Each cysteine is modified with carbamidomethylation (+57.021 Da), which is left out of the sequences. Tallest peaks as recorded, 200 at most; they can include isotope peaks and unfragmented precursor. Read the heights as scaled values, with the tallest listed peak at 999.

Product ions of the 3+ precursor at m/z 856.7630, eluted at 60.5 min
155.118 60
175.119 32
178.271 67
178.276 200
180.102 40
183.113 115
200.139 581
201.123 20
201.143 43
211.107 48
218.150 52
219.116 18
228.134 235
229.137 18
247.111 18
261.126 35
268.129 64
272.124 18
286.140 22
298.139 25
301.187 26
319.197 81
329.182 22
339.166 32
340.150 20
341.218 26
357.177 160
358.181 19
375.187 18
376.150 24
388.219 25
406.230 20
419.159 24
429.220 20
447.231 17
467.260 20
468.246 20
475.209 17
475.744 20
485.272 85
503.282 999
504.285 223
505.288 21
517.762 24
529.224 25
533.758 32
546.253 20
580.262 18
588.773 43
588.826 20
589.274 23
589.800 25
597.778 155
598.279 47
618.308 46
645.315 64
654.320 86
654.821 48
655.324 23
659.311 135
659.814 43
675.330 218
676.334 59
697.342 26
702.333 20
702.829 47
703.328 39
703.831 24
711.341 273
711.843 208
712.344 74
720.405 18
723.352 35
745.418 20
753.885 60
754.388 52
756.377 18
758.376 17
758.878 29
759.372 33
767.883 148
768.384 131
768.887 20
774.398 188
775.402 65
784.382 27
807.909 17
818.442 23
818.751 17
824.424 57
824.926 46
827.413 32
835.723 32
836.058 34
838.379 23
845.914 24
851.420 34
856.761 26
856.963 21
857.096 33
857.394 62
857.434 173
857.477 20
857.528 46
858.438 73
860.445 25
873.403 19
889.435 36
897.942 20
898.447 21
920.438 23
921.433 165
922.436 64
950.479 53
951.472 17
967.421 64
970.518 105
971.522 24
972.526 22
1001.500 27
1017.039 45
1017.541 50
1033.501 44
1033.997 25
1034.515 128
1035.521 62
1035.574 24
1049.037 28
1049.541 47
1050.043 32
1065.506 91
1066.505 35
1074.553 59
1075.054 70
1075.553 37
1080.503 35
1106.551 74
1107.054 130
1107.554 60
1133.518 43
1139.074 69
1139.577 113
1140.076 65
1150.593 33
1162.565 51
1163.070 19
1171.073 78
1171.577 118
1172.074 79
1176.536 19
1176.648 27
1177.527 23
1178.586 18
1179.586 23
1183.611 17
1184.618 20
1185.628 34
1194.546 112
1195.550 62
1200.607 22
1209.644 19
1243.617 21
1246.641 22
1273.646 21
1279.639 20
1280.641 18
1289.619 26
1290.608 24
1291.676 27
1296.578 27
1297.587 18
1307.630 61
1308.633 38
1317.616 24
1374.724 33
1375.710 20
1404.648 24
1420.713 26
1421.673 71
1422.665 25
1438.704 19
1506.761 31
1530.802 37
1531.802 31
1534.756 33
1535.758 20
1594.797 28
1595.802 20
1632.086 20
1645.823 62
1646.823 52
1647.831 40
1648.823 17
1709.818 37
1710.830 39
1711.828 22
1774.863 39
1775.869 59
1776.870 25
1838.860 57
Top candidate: NLEN(deam)GSHLRGDINILM(ox)VGDPSTAK
Chance of being right: 95%
Alternative assignments: none in contention
Modifications: deamidation on N4 and oxidation on M16
Error: +0.9 ppm
Explained intensity: 72%
From protein: DNA replication licensing factor MCM3 (MCM3, P24279)
Protein positions: 392-415
Organism: Saccharomyces cerevisiae
Precursor neutral mass: 2567.267 Da
Marked peaks: a2 200.139 | y2-NH3 201.123 | a2 isotope 201.143 | b2-NH3 211.107 | y2 218.150 | internal-M(ox)V-CO 219.116 | b2 228.134 | b2 isotope 229.137 | internal-M(ox)V 247.111 | internal-LM(ox) 261.126 | internal-VGD 272.124 | internal-GDI 286.140 | y3-H2O 301.187 | y3 319.197 | a3 329.182 | b3-H2O 339.166 | b3-NH3 340.150 | internal-INI 341.218 | b3 357.177 | b3 isotope 358.181 | y4-H2O 388.219 | y4 406.230 | internal-M(ox)VGD 419.159 | y5-H2O 485.272 | y5 503.282 | y5 isotope 504.285 | y5 2nd isotope 505.288 | y10^2+ 517.762 | b5 529.224 | b11-H2O^2+ 588.773 | b11-H2O^2+ isotope 589.274 | b11^2+ 597.778 | b11^2+ isotope 598.279 | y6 618.308 | b12-H2O^2+ 645.315 | b12^2+ 654.320 | b12^2+ isotope 654.821 | b12^2+ 2nd isotope 655.324 | y7 675.330 | y7 isotope 676.334 | b13-H2O^2+ 702.333 | b13-NH3^2+ 702.829 | b13-NH3^2+ isotope 703.328 | b13-NH3^2+ 2nd isotope 703.831 | b13^2+ 711.341 | b13^2+ isotope 711.843 | b13^2+ 2nd isotope 712.344 | b14-H2O^2+ 758.878 | b14-NH3^2+ 759.372 | b14^2+ 767.883 | b14^2+ isotope 768.384 | b14^2+ 2nd isotope 768.887 | y8 774.398 | y8 isotope 775.402 | y23^3+ 818.751 | b15^2+ 824.424 | b15^2+ isotope 824.926 | precursor^3+ 856.761 | precursor^3+ isotope 857.096 | y9-CH4SO 857.434 | y9-CH4SO isotope 858.438 | b16-NH3^2+ 889.435 | b16^2+ 897.942 | b16^2+ isotope 898.447 | y9 921.433 | y9 isotope 922.436 | y10-CH4SO 970.518 | y10-CH4SO isotope 971.522 | y10-CH4SO 2nd isotope 972.526 | y20-CH4SO^2+ 1017.039 | y20-CH4SO^2+ isotope 1017.541 | b19^2+ 1033.501 | b19^2+ isotope 1033.997 | y10 1034.515 | y10 isotope 1035.521 | y20^2+ 1049.037 | y20^2+ isotope 1049.541 | y20^2+ 2nd isotope 1050.043 | y21-CH4SO^2+ 1074.553 | y21-CH4SO^2+ isotope 1075.054 | y21-CH4SO^2+ 2nd isotope 1075.553 | y21^2+ 1106.551 | y21^2+ isotope 1107.054 | y21^2+ 2nd isotope 1107.554 | y22-CH4SO^2+ 1139.074 | y22-CH4SO^2+ isotope 1139.577 | y22-CH4SO^2+ 2nd isotope 1140.076 | y22-NH3^2+ 1162.565 | y22-NH3^2+ isotope 1163.070 | y22^2+ 1171.073 | y22^2+ isotope 1171.577 | y22^2+ 2nd isotope 1172.074 | b11-H2O 1176.536 | b11-NH3 1177.527 | b11 1194.546 | b11 isotope 1195.550 | a12 1279.639 | a12 isotope 1280.641 | b12-H2O 1289.619 | b12 1307.630 | b12 isotope 1308.633 | y13 1374.724 | b13-NH3 1404.648 | b13 1421.673 | b13 isotope 1422.665 | a14 1506.761 | b14 1534.756 | b14 isotope 1535.758

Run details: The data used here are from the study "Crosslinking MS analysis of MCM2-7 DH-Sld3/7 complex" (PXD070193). Taxonomy: Saccharomyces cerevisiae. Experimental condition: run type: fraction series; material: purified MCM2-7 double hexamer-Sld3/Sld7 protein complex; treatment: BS3 crosslinking; dose: 5 mM BS3; extract: tryptic peptides, size exclusion enriched crosslinked peptides; fraction: SEC fraction 9. Digested with trypsin. Data acquired on Orbitrap Fusion Lumos.